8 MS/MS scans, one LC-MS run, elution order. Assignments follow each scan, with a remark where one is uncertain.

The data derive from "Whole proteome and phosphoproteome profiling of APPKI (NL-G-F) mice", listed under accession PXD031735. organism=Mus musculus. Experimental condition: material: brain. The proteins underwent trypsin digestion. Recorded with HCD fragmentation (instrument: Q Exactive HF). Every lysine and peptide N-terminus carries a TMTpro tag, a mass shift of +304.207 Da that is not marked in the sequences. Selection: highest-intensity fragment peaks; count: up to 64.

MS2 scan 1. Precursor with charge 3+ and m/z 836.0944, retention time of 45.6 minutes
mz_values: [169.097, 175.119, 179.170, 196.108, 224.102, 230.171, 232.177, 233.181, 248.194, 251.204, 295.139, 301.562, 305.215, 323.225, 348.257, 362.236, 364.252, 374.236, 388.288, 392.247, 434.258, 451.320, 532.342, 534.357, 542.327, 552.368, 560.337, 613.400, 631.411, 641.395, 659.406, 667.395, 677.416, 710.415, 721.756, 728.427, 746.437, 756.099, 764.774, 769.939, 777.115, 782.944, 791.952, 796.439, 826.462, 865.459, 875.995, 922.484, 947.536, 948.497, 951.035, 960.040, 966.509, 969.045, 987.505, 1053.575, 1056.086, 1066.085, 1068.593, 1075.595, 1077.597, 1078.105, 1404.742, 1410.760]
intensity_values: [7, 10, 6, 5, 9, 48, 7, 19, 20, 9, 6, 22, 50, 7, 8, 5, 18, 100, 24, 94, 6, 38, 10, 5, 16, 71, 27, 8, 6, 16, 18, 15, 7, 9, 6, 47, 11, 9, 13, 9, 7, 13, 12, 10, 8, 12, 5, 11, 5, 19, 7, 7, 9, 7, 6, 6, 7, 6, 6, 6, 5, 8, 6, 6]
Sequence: SPAVS(ph)PSKTS(ph)EDTK - 80% or SPAVSPS(ph)KTS(ph)EDTK - 10% or SPAVS(ph)PSKT(ph)SEDTK - 5%
The fragments leave the site open.
From protein: Beta-adducin (Add2, Q9QYB8)
Ions assigned (top candidate): 392.247 -> b_1; 552.368 -> y_2; 305.215 -> tag ion; 728.427 -> b_5-H3PO4; 451.320 -> y_1; 560.337 -> b_3; 364.252 -> a_1; 659.406 -> b_4; 542.327 -> b_3-H2O; 641.395 -> b_4-H2O; 667.395 -> y_3; 865.459 -> y_5-H3PO4; 791.952 -> y_9-H3PO4++; 796.439 -> y_4; 532.342 -> a_3; 966.509 -> y_6-H3PO4; 169.097 -> int. PA; 631.411 -> a_4; 534.357 -> y_2-H2O

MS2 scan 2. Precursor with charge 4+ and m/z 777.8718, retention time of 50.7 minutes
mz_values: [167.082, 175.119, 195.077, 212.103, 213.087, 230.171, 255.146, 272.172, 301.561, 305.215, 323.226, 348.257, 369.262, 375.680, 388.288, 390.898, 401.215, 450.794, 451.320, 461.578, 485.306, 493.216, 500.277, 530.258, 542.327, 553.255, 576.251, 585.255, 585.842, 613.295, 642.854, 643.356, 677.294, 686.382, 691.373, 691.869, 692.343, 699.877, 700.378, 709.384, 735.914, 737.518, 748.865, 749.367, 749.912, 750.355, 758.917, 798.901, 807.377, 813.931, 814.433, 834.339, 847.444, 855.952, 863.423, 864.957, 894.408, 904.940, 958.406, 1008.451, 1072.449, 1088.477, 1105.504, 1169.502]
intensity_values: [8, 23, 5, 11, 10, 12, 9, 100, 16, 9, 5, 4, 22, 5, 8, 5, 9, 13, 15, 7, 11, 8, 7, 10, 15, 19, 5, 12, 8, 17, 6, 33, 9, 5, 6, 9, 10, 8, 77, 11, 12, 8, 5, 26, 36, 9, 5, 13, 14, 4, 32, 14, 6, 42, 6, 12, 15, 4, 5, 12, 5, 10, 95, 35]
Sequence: KYS(ph)NSDNVETIPNSGHM(ox)EEPR - 98%
Precursor error: +2.1 ppm
Intensity explained: 75%
From protein: Metabotropic glycine receptor (Gpr158, Q8C419)
Ions assigned: 272.172 -> y_2; 1105.504 -> y_10-CH4SO; 700.378 -> b_7-H3PO4++; 749.912 -> b_8-H3PO4++; 1169.502 -> y_10; 643.356 -> b_6-H3PO4++; 814.433 -> b_9-H3PO4++; 749.367 -> b_7++; 175.119 -> y_1; 369.262 -> b_1++; 553.255 -> y_10-CH4SO++; 613.295 -> y_5-CH4SO; 542.327 -> b_4-H3PO4++; 894.408 -> y_8-CH4SO; 807.377 -> y_7-CH4SO; 450.794 -> b_2++; 798.901 -> b_8++; 585.255 -> y_10++; 1008.451 -> y_9-CH4SO; 864.957 -> b_10-H3PO4++; 212.103 -> int. PN; 485.306 -> b_3-H3PO4++; 692.343 -> b_6++; 530.258 -> y_4; 750.355 -> y_6-CH4SO; 305.215 -> tag ion; 401.215 -> y_3; 255.146 -> y_2-NH3; 677.294 -> y_5; 737.518 -> b_1; 493.216 -> int. PNSGH; 585.842 -> b_5-H3PO4++; 863.423 -> b_9++; 576.251 -> y_10-H2O++; 1072.449 -> y_9; 958.406 -> y_8; 904.940 -> b_10-H2O++

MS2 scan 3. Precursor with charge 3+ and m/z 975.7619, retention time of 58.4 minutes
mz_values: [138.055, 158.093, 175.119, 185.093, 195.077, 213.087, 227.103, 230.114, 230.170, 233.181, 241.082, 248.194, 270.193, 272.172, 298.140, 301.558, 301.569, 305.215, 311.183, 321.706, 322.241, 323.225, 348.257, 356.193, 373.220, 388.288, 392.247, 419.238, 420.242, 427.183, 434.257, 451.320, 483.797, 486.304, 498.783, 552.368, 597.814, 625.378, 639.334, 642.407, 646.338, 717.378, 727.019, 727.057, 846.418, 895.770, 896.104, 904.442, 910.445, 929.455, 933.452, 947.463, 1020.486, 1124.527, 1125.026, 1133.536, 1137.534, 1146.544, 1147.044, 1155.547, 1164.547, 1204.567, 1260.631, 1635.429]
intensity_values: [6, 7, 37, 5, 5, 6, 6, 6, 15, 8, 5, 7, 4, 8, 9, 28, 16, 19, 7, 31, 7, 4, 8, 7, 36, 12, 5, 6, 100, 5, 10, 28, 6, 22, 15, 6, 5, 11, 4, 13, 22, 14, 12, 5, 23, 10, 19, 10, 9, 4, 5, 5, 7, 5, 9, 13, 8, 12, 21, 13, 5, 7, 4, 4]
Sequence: DPEAETQEETTS(ph)EGS(ph)IDRIPTR - 45% or DPEAETQEET(ph)TSEGS(ph)IDRIPTR - 25% or DPEAETQEETT(ph)SEGS(ph)IDRIPTR - 25%
The fragments leave the site open.
From protein: Solute carrier family 45 member 4 (Slc45a4, Q0P5V9)
Ions assigned (top candidate): 420.242 -> b_1; 175.119 -> y_1; 373.220 -> y_3; 321.706 -> y_5++; 846.418 -> b_5; 646.338 -> b_3; 486.304 -> y_4; 305.215 -> tag ion; 498.783 -> y_9-H3PO4++; 717.378 -> b_4; 642.407 -> y_5; 625.378 -> y_5-NH3; 298.140 -> int. PEA; 1020.486 -> y_8-NH3; 356.193 -> y_3-NH3; 1204.567 -> b_8; 158.093 -> y_1-NH3; 227.103 -> int. PE; 230.114 -> int. TQ; 427.183 -> int. PEAE; 392.247 -> a_1; 947.463 -> b_6; 270.193 -> int. RI; 929.455 -> b_6-H2O

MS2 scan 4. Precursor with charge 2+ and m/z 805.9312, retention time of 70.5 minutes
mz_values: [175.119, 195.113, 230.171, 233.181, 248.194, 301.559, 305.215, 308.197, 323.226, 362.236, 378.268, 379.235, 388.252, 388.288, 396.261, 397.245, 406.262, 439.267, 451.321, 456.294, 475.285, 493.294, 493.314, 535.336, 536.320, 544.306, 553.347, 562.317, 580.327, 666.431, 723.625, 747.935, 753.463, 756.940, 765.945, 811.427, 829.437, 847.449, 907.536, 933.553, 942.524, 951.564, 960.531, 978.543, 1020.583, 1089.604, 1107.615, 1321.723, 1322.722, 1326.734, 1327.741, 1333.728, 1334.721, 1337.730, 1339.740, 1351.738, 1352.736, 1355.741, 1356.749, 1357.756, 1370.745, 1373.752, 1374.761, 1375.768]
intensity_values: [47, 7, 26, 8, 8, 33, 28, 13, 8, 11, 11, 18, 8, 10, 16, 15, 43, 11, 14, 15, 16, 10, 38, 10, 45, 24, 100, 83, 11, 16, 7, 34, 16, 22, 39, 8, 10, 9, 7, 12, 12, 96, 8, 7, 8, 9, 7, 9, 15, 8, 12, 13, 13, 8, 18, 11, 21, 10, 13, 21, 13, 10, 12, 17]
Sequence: TSS(ph)PTSLPPLAR - 95%
Precursor error: +4.8 ppm
Intensity explained: 52%
From protein: Eukaryotic translation initiation factor 4 gamma 3 (Eif4g3, Q80XI3)
Ions assigned: 553.347 -> y_5; 951.564 -> y_9; 562.317 -> b_3-H3PO4; 175.119 -> y_1; 536.320 -> y_5-NH3; 406.262 -> b_1; 305.215 -> tag ion; 756.940 -> prec-H3PO4++; 379.235 -> int. PPLA; 666.431 -> y_6; 753.463 -> y_7; 475.285 -> b_2-H2O; 456.294 -> y_4; 308.197 -> int. LPP; 933.553 -> y_9-H2O; 439.267 -> y_4-NH3; 378.268 -> a_1; 493.294 -> b_2; 847.449 -> b_6-H3PO4; 960.531 -> b_7-H3PO4; 1020.583 -> y_10-H3PO4; 195.113 -> int. PP; 1107.615 -> y_11-H3PO4

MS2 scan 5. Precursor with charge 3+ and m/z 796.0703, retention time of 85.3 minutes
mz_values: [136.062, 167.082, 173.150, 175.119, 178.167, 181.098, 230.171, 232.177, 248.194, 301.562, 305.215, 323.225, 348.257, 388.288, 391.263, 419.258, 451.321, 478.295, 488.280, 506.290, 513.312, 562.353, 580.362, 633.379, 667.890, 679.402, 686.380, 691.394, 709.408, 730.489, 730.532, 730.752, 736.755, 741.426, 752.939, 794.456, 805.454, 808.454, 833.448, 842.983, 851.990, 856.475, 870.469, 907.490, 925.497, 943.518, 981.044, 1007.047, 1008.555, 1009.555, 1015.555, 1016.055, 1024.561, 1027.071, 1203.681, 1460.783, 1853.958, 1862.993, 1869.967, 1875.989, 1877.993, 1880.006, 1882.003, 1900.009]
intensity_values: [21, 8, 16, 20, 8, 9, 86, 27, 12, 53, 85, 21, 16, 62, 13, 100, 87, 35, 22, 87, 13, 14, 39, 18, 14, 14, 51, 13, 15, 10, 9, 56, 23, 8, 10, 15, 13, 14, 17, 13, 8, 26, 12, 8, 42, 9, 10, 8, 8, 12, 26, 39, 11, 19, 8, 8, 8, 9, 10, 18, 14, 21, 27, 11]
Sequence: NSPT(ph)FKS(ph)FEEK - 80% or NS(ph)PTFKS(ph)FEEK - 15%
The fragments leave the site open.
From protein: Tumor protein D52 (Tpd52, Q62393)
Ions assigned (top candidate): 419.258 -> b_1; 451.321 -> y_1; 506.290 -> b_2; 305.215 -> tag ion; 686.380 -> b_4-H3PO4; 925.497 -> y_5-H3PO4; 580.362 -> y_2; 478.295 -> a_2; 856.475 -> y_4; 488.280 -> b_2-H2O; 633.379 -> b_6-H3PO4++; 833.448 -> b_5-H3PO4; 709.408 -> y_3; 562.353 -> y_2-H2O; 679.402 -> y_6-H3PO4++; 391.263 -> a_1; 691.394 -> y_3-H2O; 1869.967 -> y_10-H3PO4; 752.939 -> y_7-H3PO4++

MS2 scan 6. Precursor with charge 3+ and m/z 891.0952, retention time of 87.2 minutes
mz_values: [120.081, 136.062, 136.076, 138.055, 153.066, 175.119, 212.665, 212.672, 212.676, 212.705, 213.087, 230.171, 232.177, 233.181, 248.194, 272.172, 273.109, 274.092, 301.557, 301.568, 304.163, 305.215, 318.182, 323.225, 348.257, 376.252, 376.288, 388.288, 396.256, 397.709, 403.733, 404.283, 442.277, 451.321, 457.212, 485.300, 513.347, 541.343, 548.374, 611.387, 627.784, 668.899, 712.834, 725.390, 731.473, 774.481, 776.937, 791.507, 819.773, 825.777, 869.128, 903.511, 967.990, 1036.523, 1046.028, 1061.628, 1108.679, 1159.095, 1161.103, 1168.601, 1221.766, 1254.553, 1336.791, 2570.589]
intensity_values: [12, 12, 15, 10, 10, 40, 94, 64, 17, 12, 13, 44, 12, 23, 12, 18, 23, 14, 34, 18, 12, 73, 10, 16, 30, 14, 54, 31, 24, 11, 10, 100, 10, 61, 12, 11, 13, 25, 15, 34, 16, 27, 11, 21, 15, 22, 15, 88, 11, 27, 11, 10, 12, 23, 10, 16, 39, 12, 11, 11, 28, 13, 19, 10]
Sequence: VHS(ph)DS(ph)ETDDIGFIPSKR - 95%
Precursor error: +1.8 ppm
Intensity explained: 42%
From protein: Disks large homolog 4 (Dlg4, Q62108)
Ions assigned: 404.283 -> b_1; 791.507 -> y_4; 305.215 -> tag ion; 376.288 -> a_1; 175.119 -> y_1; 1108.679 -> y_7; 611.387 -> y_8++; 1221.766 -> y_8; 668.899 -> y_9++; 541.343 -> b_2; 396.256 -> y_4++; 774.481 -> y_4-NH3; 725.390 -> b_4-H3PO4; 1336.791 -> y_9; 776.937 -> y_11++; 513.347 -> a_2; 120.081 -> imm. F; 318.182 -> int. IGF

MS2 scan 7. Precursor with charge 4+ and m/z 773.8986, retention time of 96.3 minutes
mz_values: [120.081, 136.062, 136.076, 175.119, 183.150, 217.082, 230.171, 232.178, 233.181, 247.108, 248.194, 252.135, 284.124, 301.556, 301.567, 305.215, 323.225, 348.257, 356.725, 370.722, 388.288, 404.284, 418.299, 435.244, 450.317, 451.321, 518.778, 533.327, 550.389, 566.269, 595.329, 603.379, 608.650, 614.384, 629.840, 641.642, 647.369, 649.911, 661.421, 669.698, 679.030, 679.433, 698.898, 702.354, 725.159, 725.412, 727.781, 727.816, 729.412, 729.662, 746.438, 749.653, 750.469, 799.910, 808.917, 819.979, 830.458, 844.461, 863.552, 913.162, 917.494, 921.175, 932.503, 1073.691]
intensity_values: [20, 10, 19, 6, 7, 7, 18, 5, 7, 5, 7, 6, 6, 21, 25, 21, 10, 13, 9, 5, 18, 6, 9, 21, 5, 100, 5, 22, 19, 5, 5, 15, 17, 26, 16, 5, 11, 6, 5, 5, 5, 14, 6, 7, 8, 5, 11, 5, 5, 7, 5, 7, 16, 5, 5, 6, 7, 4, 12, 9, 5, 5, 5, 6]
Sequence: LDNVGETRS(ph)PQDRS(ph)PILAEVK - 98%
Precursor error: +1.7 ppm
Intensity explained: 41%
From protein: Voltage-gated delayed rectifier potassium channel KCNH1 (Kcnh1, Q60603)
Ions assigned: 451.321 -> y_1; 533.327 -> b_2; 305.215 -> tag ion; 550.389 -> y_2; 750.469 -> y_4; 629.840 -> b_9-H3PO4++; 679.433 -> y_3; 863.552 -> y_5; 647.369 -> b_3; 418.299 -> b_1; 819.979 -> y_12-H3PO4++; 649.911 -> y_9-H3PO4++; 1073.691 -> y_7; 698.898 -> y_9++; 729.412 -> b_4-NH3; 595.329 -> b_8++; 799.910 -> b_12-H3PO4++; 932.503 -> b_6; 661.421 -> y_3-H2O; 746.438 -> b_4

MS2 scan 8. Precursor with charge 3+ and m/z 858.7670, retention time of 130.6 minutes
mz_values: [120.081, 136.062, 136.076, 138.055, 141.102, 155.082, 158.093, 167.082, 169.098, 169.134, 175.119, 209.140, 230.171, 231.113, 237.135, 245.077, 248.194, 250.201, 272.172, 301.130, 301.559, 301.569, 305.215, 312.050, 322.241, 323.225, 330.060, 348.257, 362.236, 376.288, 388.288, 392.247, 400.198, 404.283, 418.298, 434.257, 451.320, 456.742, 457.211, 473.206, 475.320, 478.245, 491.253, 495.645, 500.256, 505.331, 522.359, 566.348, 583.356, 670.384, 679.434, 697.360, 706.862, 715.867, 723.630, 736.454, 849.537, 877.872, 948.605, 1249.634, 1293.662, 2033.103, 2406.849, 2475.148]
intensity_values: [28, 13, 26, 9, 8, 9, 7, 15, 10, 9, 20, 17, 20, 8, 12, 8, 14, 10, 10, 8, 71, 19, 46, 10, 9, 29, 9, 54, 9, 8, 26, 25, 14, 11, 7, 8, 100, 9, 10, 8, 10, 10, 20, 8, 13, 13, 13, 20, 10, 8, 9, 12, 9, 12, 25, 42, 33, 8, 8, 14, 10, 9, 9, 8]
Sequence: SLST(ph)S(ph)GESLYHVLGLDK - 15% or SLS(ph)TS(ph)GESLYHVLGLDK - 15% or SLS(ph)TSGES(ph)LYHVLGLDK - 15% or SLS(ph)T(ph)SGESLYHVLGLDK - 10% or something unlisted - 45%
The fragments leave the site open.
Ions assigned (top candidate): 451.320 -> y_1; 305.215 -> tag ion; 736.454 -> y_4; 849.537 -> y_5; 136.076 -> imm. Y; 392.247 -> b_1; 566.348 -> y_2; 400.198 -> int. YHV; 505.331 -> b_2; 679.434 -> y_3; 948.605 -> y_6